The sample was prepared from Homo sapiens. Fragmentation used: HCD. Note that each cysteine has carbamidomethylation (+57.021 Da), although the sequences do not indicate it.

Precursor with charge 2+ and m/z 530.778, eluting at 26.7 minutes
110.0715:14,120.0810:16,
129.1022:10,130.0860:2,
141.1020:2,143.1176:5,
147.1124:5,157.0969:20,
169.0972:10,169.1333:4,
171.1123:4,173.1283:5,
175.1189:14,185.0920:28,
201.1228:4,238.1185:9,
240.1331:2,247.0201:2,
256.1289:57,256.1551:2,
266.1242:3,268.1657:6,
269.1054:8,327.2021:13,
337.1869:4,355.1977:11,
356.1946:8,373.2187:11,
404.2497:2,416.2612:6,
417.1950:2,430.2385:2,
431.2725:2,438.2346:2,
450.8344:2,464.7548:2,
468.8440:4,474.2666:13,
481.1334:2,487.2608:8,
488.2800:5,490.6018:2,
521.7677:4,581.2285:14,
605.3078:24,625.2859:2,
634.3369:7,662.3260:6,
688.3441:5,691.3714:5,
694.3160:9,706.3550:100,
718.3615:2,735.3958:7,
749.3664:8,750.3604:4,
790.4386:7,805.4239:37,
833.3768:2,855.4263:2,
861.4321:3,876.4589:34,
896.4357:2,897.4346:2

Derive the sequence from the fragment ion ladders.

The 2+ precursor at m/z 530.778 corresponds to a neutral mass of 1059.541 Da.

y series, read from the C-terminus, starting from water plus a proton (19.018):
y1 175.1189: +156.1011 = R
y3 373.2187: +198.0998 = maybe P + T; order not shown
y4 474.2666: +101.0479 = T
y5 605.3078: +131.0412 = M
y6 706.3550: +101.0472 = T
y7 805.4239: +99.0689 = V
y8 876.4589: +71.0350 = A
From the last y ion to the intact peptide (MH+): 184.09 = maybe P + S; order not shown

b series, N-terminal end first, starting from the mass of a proton (1.007):
b2 185.0920: +184.0847 = maybe P + S; order not shown
b3 256.1289: +71.0369 = A
b4 355.1977: +99.0688 = V

What the steps support is [184.0847]AVTMT[198.0998]R; they leave the rest open.

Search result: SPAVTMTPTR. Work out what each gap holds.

SP weighs 184.085, for the gap of 184.0847.
PT weighs 198.100, for the gap of 198.0998.
The peptide's calculated mass is 1059.538 Da.

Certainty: 99%
Ions assigned: y6 = 706.3550 | b3 = 256.1289 | y7 = 805.4239 | y8 = 876.4589 | b2 = 185.0920 | y5 = 605.3078 | a2 = 157.0969 | y1 = 175.1189 | a4 = 327.2021 | y4 = 474.2666 | b4 = 355.1977 | y3 = 373.2187 | PA internal = 169.0972 | b3-H2O = 238.1185 | y3-NH3 = 356.1946 | y9++ = 487.2608 | PAV internal = 268.1657 | VT-CO internal = 173.1283 | AV-CO internal = 143.1176 | prec-H2O++ = 521.7677 | b4-H2O = 337.1869 | VT internal = 201.1228 | AV internal = 171.1123 | PA-CO internal = 141.1020 | b5-H2O = 438.2346